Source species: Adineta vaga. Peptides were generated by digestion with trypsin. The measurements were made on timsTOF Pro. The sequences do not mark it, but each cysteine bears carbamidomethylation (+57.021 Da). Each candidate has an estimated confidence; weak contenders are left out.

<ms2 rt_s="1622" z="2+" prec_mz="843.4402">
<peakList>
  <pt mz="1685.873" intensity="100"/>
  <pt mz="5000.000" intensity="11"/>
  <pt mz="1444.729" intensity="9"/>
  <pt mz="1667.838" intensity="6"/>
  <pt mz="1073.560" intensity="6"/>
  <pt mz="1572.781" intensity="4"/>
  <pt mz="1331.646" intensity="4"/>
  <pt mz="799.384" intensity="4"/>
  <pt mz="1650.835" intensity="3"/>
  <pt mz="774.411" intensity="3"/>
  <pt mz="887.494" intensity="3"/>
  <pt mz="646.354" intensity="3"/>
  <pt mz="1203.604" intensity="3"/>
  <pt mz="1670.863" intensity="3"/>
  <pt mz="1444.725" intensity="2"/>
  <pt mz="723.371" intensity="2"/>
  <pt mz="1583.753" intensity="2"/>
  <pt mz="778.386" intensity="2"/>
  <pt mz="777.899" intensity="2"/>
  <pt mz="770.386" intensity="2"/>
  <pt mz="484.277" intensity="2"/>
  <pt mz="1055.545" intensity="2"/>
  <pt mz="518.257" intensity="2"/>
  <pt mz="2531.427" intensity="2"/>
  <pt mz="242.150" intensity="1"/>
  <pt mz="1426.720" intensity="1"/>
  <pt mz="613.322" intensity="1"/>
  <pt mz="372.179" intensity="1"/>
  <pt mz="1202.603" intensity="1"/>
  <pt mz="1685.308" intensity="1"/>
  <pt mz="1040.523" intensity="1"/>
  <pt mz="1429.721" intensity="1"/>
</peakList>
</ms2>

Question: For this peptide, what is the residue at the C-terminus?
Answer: K, that is, lysine.

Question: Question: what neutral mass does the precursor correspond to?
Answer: 1684.866 Da, the result of (m/z minus 1.00728) times 2.

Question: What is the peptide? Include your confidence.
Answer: IQLEEGELQKENQK
Match probability: 0.99

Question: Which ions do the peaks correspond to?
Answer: 242.150 [b2] | 372.179 [internal LEE] | 484.277 [b4] | 518.257 [y4] | 613.322 [b5] | 646.354 [y5] | 770.386 [b13 2+] | 774.411 [y6] | 777.899 [y13-H2O 2+] | 778.386 [y13-NH3 2+] | 799.384 [b7] | 887.494 [y7] | 1040.523 [b9] | 1055.545 [y9-H2O] | 1073.560 [y9] | 1202.603 [y10] | 1331.646 [y11] | 1426.720 [y12-H2O] | 1444.729 [y12] | 1572.781 [y13] | 1685.873 [p]

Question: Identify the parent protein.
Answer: Tetratricopeptide repeat protein 21B (EDS130_LOCUS2745, A0A813Q159, Adineta ricciae), residues 877 to 890; it is shared, with other genes numbering 3.

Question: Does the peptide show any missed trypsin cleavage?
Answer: missed=1; after K10.

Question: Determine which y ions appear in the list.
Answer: y4, y5, y6, y7, y9, y10, y11, y12 and y13.